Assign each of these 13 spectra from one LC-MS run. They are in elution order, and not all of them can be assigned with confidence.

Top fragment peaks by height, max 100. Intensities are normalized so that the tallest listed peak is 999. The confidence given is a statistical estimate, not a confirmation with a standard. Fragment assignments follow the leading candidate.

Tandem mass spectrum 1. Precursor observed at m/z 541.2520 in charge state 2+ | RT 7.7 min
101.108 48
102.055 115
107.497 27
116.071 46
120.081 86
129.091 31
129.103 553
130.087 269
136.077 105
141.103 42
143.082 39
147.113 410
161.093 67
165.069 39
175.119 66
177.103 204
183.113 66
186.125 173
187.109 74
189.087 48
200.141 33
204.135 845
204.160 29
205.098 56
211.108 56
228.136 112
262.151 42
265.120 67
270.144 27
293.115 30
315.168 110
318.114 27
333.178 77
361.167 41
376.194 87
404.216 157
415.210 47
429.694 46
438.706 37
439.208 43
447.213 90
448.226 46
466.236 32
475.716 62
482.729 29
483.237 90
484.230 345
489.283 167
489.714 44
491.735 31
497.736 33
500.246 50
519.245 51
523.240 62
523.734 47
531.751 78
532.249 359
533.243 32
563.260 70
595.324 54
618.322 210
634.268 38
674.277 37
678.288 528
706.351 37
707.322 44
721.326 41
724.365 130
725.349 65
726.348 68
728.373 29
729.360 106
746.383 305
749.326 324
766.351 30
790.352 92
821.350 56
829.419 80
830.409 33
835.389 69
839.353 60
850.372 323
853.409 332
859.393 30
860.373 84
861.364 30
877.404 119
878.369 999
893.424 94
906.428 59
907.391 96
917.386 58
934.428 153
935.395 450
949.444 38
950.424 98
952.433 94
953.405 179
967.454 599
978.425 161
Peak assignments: 147.113 y1 +K | 204.135 y2 +G | 333.178 y3 +E | 404.216 y4 +A | 519.245 y5 +D | 634.268 y6 +D | 877.404 y8 +SR | 439.208 y8 2+ | 205.098 b2 +GF | 563.260 b5 +SRD | 678.288 b6 +D | 749.326 b7 +A | 878.369 b8 +E | 935.395 b9 +G | 129.103 y1-H2O | 130.087 y1-NH3 | 186.125 y2-H2O | 187.109 y2-NH3 | 315.168 y3-H2O | 859.393 y8-H2O | 860.373 y8-NH3 | 917.386 b9-H2O | 177.103 a2 | 721.326 a7 | 850.372 a8 | 907.391 a9 | 532.249 precursor-H2O 2+ | 101.108 Imm-K | 102.055 Imm-E | 120.081 Imm-F
Call: GFSRDDAEGK 99%
Molecular formula: C44H68N14O18 | Intensity explained: 54% | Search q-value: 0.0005

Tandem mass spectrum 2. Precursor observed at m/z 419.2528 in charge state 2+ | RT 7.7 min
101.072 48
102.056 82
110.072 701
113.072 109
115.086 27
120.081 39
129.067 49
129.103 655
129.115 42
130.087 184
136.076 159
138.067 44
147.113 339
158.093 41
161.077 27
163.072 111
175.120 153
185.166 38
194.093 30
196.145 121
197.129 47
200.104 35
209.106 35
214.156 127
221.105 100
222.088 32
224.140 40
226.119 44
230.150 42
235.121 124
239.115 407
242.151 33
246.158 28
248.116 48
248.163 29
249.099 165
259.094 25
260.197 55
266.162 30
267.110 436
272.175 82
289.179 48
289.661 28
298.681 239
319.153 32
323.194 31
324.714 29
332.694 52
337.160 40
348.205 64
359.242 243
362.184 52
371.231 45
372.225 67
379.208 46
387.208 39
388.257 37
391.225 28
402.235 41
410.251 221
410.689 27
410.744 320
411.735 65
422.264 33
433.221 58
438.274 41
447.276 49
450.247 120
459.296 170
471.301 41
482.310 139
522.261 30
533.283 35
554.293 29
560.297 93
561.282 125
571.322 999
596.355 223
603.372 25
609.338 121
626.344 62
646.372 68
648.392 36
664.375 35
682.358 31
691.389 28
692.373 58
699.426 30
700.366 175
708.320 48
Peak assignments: 147.113 y1 +K | 260.197 y2 +I | 388.257 y3 +Q | 459.296 y4 +A | 230.150 y4 2+ | 596.355 y5 +H | 298.681 y5 2+ | 242.151 b2 +QI | 379.208 b3 +H | 450.247 b4 +A | 289.661 b5 2+ +Q | 691.389 b6 +I | 129.103 y1-H2O | 130.087 y1-NH3 | 371.231 y3-NH3 | 224.140 b2-H2O | 362.184 b3-NH3 | 433.221 b4-NH3 | 560.297 b5-H2O | 561.282 b5-NH3 | 101.072 a1 | 214.156 a2 | 410.251 precursor-H2O 2+ | 410.744 precursor-NH3 2+ | 110.072 Imm-H
Call: QIHAQIK 95%
Molecular formula: C37H64N12O10 | Intensity explained: 42% | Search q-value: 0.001

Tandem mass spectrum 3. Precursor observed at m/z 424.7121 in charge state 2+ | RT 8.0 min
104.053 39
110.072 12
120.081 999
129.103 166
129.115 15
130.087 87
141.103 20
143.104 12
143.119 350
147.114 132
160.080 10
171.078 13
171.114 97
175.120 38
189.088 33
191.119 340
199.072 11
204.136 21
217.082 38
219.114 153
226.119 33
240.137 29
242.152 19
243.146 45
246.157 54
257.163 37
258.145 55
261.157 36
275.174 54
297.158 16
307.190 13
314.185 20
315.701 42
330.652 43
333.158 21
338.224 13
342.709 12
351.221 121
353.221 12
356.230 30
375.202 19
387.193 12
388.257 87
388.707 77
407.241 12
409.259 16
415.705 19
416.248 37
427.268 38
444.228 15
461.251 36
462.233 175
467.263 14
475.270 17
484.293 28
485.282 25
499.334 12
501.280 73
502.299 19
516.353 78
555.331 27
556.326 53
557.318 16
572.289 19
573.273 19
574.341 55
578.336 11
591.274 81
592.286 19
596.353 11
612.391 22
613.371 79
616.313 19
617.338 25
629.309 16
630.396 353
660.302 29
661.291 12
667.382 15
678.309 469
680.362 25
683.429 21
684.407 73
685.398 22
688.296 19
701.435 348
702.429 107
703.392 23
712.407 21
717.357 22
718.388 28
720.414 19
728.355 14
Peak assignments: 175.120 y1 +R | 246.157 y2 +A | 375.202 y3 +E | 462.233 y4 +S | 591.274 y5 +E | 678.309 y6 +S | 171.114 b2 +GL | 258.145 b3 +S | 387.193 b4 +E | 444.228 y4-H2O | 573.273 y5-H2O | 660.302 y6-H2O | 661.291 y6-NH3 | 330.652 y6-H2O 2+ | 240.137 b3-H2O | 143.119 a2 | 415.705 precursor-H2O 2+ | 129.115 Imm-R
Call: GLSESEAR 99%
Molecular formula: C33H57N11O15 | Intensity explained: 25% | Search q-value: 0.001 | From protein: NADPH-dependent 2,4-dienoyl-CoA reductase, sulfur reductase (SAMN02745219_03268, A0A1M6LXL7)

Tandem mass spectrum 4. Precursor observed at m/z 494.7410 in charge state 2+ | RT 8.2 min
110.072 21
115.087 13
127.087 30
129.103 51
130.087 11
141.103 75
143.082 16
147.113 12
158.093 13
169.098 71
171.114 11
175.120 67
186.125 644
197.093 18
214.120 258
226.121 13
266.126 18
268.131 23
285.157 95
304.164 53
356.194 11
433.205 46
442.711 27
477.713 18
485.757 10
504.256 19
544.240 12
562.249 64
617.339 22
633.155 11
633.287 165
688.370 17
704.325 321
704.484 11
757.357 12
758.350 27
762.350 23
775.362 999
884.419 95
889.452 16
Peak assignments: 175.120 y1 +R | 304.164 y2 +E | 433.205 y3 +E | 562.249 y4 +E | 633.287 y5 +A | 704.325 y6 +A | 775.362 y7 +A | 214.120 b2 +NV | 285.157 b3 +A | 356.194 b4 +A | 158.093 y1-NH3 | 544.240 y4-H2O | 757.357 y7-H2O | 197.093 b2-NH3 | 268.131 b3-NH3 | 186.125 a2 | 115.087 int. AA-CO | 143.082 int. AA | 171.114 int. VA
Call: NVAAAEEER 99%
Molecular formula: C39H65N13O17 | Intensity explained: 83% | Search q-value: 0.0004 | From protein: ATP synthase subunit b (atpF, A0A1M6HP03)

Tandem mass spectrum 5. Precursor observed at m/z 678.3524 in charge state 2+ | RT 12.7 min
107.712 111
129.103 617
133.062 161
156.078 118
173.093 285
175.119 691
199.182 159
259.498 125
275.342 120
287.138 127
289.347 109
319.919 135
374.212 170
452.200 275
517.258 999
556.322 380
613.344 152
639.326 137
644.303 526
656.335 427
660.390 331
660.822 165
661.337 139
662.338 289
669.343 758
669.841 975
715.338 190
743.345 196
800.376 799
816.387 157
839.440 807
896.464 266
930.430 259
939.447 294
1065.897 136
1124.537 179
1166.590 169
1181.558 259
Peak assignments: 175.119 y1 +R | 517.258 y5 | 800.376 y8 +GPE | 173.093 b2 +AT | 287.138 b3 +N | 556.322 b5 +IR | 613.344 b6 +G | 839.440 b8 +PE | 896.464 b9 +G | 939.447 y9-NH3 | 669.343 precursor-H2O 2+ | 669.841 precursor-NH3 2+
Call: ATNIRGPEGPMGR 99%
Molecular formula: C55H94N20O18S | Intensity explained: 54% | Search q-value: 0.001 | From protein: Coat F domain-containing protein (SAMN02745219_02349, A0A1M6IJJ6)

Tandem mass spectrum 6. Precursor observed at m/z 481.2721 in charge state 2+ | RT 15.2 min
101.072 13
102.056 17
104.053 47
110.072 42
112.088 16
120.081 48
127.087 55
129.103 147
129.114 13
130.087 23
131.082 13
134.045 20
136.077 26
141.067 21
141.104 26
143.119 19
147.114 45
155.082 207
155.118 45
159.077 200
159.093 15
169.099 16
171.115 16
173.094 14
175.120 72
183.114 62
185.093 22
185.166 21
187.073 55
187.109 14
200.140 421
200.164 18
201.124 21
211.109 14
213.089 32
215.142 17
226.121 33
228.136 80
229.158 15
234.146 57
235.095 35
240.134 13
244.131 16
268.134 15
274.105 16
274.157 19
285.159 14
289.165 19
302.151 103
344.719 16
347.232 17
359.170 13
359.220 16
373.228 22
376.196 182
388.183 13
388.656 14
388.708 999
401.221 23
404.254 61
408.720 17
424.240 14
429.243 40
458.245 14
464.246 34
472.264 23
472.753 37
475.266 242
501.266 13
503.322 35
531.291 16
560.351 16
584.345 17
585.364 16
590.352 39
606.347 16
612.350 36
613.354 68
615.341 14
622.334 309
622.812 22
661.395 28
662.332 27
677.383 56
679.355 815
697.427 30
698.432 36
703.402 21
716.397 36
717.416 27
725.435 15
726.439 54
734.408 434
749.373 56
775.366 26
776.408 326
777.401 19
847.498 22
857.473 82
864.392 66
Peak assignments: 147.114 y1 +K | 234.146 y2 +S | 347.232 y3 +I | 404.254 y4 +G | 503.322 y5 +V | 590.352 y6 +S | 677.383 y7 +S | 734.408 y8 +G | 847.498 y9 +L | 228.136 b2 +NL | 285.159 b3 +G | 129.103 y1-H2O | 130.087 y1-NH3 | 716.397 y8-H2O | 211.109 b2-NH3 | 268.134 b3-NH3 | 200.140 a2 | 472.264 precursor-H2O 2+ | 472.753 precursor-NH3 2+ | 226.121 int. SVG-H2O | 244.131 int. SVG
Call: NLGSSVGISK 99%
Molecular formula: C40H72N12O15 | Intensity explained: 24% | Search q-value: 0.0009

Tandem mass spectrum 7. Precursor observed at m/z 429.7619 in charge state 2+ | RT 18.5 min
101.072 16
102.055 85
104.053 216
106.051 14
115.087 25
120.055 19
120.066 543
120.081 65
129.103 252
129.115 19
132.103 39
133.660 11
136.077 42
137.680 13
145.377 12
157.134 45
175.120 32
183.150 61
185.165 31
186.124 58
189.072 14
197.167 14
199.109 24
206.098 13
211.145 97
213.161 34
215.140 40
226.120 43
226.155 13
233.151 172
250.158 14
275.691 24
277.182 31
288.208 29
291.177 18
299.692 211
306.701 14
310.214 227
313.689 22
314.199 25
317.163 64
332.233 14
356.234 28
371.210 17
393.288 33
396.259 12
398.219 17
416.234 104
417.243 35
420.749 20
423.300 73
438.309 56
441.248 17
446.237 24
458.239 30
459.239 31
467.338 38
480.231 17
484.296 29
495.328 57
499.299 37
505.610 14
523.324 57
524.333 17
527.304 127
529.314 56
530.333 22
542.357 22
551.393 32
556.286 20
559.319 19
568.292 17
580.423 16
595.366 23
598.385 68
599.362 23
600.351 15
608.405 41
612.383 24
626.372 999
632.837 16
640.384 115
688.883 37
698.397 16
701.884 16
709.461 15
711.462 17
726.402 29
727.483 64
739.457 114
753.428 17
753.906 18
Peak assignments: 120.066 y1 +T | 233.151 y2 +I | 542.357 y5 +PIV | 189.072 b2 +MG | 317.163 b3 +K | 527.304 b5 +PI | 626.372 b6 +V | 313.689 b6 2+ | 739.457 b7 +I | 102.055 y1-H2O | 215.140 y2-H2O | 709.461 y7-H2O | 711.462 a7 | 183.150 int. PI-CO | 185.165 int. IV-CO | 186.124 int. GK | 211.145 int. PI | 213.161 int. IV | 226.155 int. KP | 310.214 int. PIV | 396.259 int. GKPI | 423.300 int. PIVI | 438.309 int. KPIV | 104.053 Imm-M
Call: MGKPIVIT 98%
Molecular formula: C39H71N9O10S | Intensity explained: 56% | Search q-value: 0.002 | From protein: Tungsten cofactor oxidoreducase radical SAM maturase (SAMN02745219_02400, A0A1M6IQS3)

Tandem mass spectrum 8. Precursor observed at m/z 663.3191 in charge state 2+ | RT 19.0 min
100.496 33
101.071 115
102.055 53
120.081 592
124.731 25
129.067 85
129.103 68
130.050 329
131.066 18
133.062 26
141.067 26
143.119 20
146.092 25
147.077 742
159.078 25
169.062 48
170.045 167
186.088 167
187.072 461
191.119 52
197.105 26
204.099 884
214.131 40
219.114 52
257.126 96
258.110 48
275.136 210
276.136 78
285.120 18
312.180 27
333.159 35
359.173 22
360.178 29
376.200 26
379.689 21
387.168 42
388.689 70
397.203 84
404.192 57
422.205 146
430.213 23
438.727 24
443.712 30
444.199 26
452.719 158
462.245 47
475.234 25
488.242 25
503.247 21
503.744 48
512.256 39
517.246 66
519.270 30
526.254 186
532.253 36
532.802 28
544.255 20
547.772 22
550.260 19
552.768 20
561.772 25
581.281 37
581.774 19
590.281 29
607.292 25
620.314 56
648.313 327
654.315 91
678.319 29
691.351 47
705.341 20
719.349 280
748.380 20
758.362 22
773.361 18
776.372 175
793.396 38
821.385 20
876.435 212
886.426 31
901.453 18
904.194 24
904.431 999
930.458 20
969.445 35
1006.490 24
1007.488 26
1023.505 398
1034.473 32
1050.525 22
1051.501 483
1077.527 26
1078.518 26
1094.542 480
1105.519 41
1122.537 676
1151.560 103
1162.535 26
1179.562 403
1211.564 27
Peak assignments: 147.077 y1 +Q | 204.099 y2 +G | 275.136 y3 +A | 422.205 y4 +F | 550.260 y5 +Q | 607.292 y6 +G | 678.319 y7 +A | 214.131 b2 +GR | 462.245 b4 +FT | 519.270 b5 +G | 648.313 b6 +E | 719.349 b7 +A | 360.178 b7 2+ | 776.372 b8 +G | 388.689 b8 2+ | 904.431 b9 +Q | 452.719 b9 2+ | 1051.501 b10 +F | 526.254 b10 2+ | 1122.537 b11 +A | 561.772 b11 2+ | 1179.562 b12 +G | 590.281 b12 2+ | 129.067 y1-H2O | 130.050 y1-NH3 | 186.088 y2-H2O | 187.072 y2-NH3 | 257.126 y3-H2O | 258.110 y3-NH3 | 404.192 y4-H2O | 197.105 b2-NH3 | 758.362 b8-H2O | 379.689 b8-H2O 2+ | 886.426 b9-H2O | 443.712 b9-H2O 2+ | 1034.473 b10-NH3 | 517.246 b10-H2O 2+ | 1105.519 b11-NH3 | 552.768 b11-H2O 2+ | 1162.535 b12-NH3 | 581.281 b12-H2O 2+ | 581.774 b12-NH3 2+ | 620.314 a6 | 691.351 a7 | 748.380 a8 | 876.435 a9 | 1023.505 a10 | 1094.542 a11 | 1151.560 a12 | 654.315 precursor-H2O 2+ | 141.067 int. TG-H2O | 159.078 int. TG | 191.119 int. FA-CO | 219.114 int. FA | 276.136 int. QF | 333.159 int. GQF | 101.071 Imm-Q | 102.055 Imm-E | 120.081 Imm-F
Call: GRFTGEAGQFAGQ 99%
Molecular formula: C57H84N18O19 | Intensity explained: 88% | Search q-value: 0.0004 | From protein: Isoleucine--tRNA ligase (ileS, A0A1M6CHS0)

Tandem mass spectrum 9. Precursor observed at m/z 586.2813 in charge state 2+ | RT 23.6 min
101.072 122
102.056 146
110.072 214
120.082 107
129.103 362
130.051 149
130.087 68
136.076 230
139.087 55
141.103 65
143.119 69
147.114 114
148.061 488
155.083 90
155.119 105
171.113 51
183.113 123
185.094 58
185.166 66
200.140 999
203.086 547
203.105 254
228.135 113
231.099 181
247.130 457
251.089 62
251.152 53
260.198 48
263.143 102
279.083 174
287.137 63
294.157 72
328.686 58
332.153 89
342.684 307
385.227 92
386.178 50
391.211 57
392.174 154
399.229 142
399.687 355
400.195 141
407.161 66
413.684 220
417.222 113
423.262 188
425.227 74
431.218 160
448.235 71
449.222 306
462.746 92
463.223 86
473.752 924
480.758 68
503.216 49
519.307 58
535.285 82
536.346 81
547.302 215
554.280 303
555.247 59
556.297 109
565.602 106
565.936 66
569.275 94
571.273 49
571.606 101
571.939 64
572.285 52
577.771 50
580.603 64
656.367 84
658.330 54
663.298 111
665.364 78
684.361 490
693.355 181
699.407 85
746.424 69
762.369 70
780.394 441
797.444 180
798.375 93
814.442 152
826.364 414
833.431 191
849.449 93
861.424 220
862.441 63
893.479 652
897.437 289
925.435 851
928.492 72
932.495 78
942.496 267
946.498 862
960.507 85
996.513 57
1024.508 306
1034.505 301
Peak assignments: 148.061 y1 +E | 247.130 y2 +V | 665.364 y5 +RYV | 780.394 y6 +D | 893.479 y7 +I | 279.083 b2 +M(ox)M | 392.174 b3 +I | 663.298 b5 +DR | 332.153 b5 2+ | 826.364 b6 +Y | 413.684 b6 2+ | 925.435 b7 +V | 463.223 b7 2+ | 1024.508 b8 +V | 130.051 y1-H2O | 762.369 b6-CH4SO | 960.507 b8-CH4SO | 251.089 a2 | 897.437 a7 | 996.513 a8 | 554.280 precursor-CH4SO 2+ | 577.771 precursor-NH3 2+ | 102.056 Imm-E | 136.076 Imm-Y
Call: M(ox)MIDRYVVE 65% or MM(ox)IDRYVVE 35%

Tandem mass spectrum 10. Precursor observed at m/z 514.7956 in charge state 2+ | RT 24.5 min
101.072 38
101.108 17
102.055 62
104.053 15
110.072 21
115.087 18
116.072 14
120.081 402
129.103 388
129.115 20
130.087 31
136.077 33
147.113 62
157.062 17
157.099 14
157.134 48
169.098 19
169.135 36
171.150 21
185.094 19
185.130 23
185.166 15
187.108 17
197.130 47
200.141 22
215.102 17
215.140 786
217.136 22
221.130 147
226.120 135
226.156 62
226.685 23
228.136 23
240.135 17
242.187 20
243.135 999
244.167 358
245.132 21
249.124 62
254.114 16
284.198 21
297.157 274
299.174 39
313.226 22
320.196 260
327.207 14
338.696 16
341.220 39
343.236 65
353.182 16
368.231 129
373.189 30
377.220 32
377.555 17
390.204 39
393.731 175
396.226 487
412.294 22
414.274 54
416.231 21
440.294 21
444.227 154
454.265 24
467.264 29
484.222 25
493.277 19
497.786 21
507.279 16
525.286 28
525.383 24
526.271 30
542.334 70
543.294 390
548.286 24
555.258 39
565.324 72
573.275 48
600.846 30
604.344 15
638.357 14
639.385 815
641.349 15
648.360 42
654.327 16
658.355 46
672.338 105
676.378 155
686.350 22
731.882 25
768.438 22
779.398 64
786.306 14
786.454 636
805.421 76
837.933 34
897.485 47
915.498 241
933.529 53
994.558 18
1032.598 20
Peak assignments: 147.113 y1 +K | 244.167 y2 +P | 343.236 y3 +V | 414.274 y4 +A | 542.334 y5 +Q | 639.385 y6 +P | 320.196 y6 2+ | 786.454 y7 +F | 393.731 y7 2+ | 915.498 y8 +E | 243.135 b2 +IE | 390.204 b3 +F | 686.350 b6 +PQA | 129.103 y1-H2O | 130.087 y1-NH3 | 226.156 y2-H2O | 897.485 y8-H2O | 215.140 a2 | 658.355 a6 | 169.135 int. VP-CO | 197.130 int. VP | 226.120 int. PQ | 297.157 int. PQA | 299.174 int. QAV | 373.189 int. FPQ | 396.226 int. PQAV | 444.227 int. FPQA | 493.277 int. PQAVP | 101.072 Imm-Q | 101.108 Imm-K | 102.055 Imm-E | 120.081 Imm-F
Call: IEFPQAVPK 99%
Molecular formula: C49H77N11O13 | Intensity explained: 73% | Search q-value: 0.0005

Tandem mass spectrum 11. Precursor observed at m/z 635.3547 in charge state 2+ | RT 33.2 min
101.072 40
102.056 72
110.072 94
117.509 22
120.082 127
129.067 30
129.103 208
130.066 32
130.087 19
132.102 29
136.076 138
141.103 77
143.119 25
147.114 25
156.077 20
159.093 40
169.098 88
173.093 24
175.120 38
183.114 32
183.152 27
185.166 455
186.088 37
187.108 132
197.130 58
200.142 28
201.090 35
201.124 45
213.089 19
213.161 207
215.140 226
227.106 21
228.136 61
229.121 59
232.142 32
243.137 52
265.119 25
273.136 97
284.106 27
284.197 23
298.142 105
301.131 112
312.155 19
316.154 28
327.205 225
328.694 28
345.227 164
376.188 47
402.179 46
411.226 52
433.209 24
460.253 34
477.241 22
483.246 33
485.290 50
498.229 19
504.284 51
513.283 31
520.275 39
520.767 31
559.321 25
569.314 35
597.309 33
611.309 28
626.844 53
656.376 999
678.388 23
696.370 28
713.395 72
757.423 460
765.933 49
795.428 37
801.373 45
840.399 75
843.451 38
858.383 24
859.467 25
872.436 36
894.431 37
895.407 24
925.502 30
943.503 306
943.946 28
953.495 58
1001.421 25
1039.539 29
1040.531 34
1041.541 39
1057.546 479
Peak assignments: 175.120 y1 +R | 232.142 y2 +G | 345.227 y3 +L | 460.253 y4 +D | 559.321 y5 +V | 656.376 y6 +P | 328.694 y6 2+ | 757.423 y7 +T | 943.503 y8 +W | 1057.546 y9 +N | 213.161 b2 +VI | 327.205 b3 +N | 513.283 b4 +W | 925.502 y8-H2O | 1039.539 y9-H2O | 1040.531 y9-NH3 | 520.275 y9-H2O 2+ | 520.767 y9-NH3 2+ | 597.309 b5-NH3 | 185.166 a2 | 485.290 a4 | 626.844 precursor-NH3 2+ | 197.130 int. PV | 200.142 int. IN-CO | 201.124 int. DL-CO | 228.136 int. IN | 229.121 int. DL | 273.136 int. NW-CO | 301.131 int. NW | 312.155 int. PVD | 402.179 int. NWT | 159.093 Imm-W | 1041.541 y9-NH3 isotope
Call: VINWTPVDLGR 99%
Molecular formula: C58H92N16O16 | Intensity explained: 61% | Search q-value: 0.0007 | From protein: Thiamine thiazole synthase (thi4, A0A1M6K7G9)

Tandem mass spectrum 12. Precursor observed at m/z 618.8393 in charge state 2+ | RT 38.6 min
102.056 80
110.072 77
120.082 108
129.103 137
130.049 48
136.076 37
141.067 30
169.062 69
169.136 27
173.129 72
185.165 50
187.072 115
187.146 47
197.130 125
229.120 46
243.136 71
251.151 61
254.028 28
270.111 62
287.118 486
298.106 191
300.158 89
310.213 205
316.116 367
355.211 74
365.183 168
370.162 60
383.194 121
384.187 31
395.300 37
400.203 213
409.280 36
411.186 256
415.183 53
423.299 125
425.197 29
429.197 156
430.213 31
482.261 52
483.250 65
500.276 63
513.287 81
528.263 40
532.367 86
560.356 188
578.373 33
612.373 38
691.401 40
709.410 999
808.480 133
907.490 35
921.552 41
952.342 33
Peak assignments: 287.118 y2 +HM | 400.203 y3 +I | 513.287 y4 +I | 709.410 y6 +PV | 355.211 y6 2+ | 808.480 y7 +V | 921.552 y8 +L | 187.072 b2 +EG | 316.116 b3 +E | 429.197 b4 +L | 528.263 b5 +V | 169.062 b2-H2O | 298.106 b3-H2O | 411.186 b4-H2O | 102.056 a1 | 500.276 a5 | 169.136 int. VP-CO | 197.130 int. VP | 243.136 int. EL | 251.151 int. IH | 300.158 int. GEL | 310.213 int. LVP | 409.280 int. LVPV | 423.299 int. PVII | 560.356 int. PVIIH | 110.072 Imm-H
Call: EGELVPVIIHM 99%
Molecular formula: C56H93N13O16S | Intensity explained: 73% | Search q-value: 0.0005 | From protein: Bacillopeptidase F (SAMN02745219_03208, A0A1M6LPT4)

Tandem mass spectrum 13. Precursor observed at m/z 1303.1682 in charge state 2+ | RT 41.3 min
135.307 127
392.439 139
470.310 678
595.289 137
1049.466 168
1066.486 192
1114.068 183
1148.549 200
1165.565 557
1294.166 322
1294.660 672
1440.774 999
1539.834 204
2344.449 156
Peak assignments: 470.310 y4 | 1440.774 y13 | 1539.834 y14 +V | 1114.068 y20 2+ | 1066.486 b9 | 1165.565 b10 +V | 1049.466 b9-NH3 | 1148.549 b10-NH3 | 1294.166 precursor-H2O 2+ | 1294.660 precursor-NH3 2+
Call: QYSPENPLHVPPWTGFIGDPVVR 60%

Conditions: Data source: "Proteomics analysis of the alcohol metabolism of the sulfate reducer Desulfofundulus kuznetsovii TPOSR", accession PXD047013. In terms of species, the sample is from Desulfofundulus sp. TPOSR. Recorded for this sample: strain: TPOSR (DSM 110707); genome: GCF_011393055.1; material: cells; treatment: methanol (20 mM) as electron donor; time: mid-exponential phase. Peptides were produced with trypsin as the protease. The fragmentation method was HCD, and the measurements were made on Orbitrap Exploris 480.